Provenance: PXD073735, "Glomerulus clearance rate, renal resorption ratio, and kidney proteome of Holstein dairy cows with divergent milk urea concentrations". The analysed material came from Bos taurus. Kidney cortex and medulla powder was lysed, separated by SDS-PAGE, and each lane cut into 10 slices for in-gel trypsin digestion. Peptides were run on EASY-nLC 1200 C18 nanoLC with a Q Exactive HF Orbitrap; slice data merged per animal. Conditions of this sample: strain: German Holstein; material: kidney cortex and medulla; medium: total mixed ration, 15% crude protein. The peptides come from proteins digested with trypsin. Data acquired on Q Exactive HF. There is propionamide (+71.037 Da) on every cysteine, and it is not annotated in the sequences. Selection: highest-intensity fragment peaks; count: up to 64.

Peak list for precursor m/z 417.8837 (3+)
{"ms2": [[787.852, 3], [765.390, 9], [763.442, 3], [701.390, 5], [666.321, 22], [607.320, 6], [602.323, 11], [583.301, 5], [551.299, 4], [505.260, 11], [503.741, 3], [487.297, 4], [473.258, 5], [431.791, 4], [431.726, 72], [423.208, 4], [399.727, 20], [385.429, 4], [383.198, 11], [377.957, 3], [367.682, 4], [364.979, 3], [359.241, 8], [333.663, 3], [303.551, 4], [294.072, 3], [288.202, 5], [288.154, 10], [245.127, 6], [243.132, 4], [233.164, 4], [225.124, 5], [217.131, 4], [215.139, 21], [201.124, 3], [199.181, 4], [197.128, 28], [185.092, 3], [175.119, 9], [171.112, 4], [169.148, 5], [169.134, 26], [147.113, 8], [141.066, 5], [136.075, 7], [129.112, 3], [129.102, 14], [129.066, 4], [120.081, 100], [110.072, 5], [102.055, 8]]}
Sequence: ELFPVDTM(+15.99)RK
Est. probability: 99%
Other possibilities: none close
Modified residues: oxidation on M8 | Molecular formula: C55H90N14O17S | Explained intensity: 79% | Protein: Isobutyryl-CoA dehydrogenase, mitochondrial (ACAD8, Q0NXR6) | Location: 72-81 | Species: Bos taurus | Order not fixed by the main ion series: E1-L2, T7-R9
Interpreted peaks: 102.055 is a1+, 120.081 is imm(F), 129.102 is y1-H2O+, 129.112 is imm(R), 147.113 is y1+, 169.134 is PV-CO internal, 197.128 is PV internal, 215.139 is a2+, 217.131 is FP-CO internal, 225.124 is b2-H2O+, 243.132 is b2+, 245.127 is FP internal, 288.154 is y7+++, 333.663 is y5++, 383.198 is y6++, 399.727 is y7-CH4SO++, 423.208 is y7-NH3++, 431.726 is y7++, 473.258 is y8-CH4SO++, 487.297 is y4-CH4SO+, 505.260 is y8++, 551.299 is y4+, 602.323 is y5-CH4SO+, 666.321 is y5+, 701.390 is y6-CH4SO+, 765.390 is y6+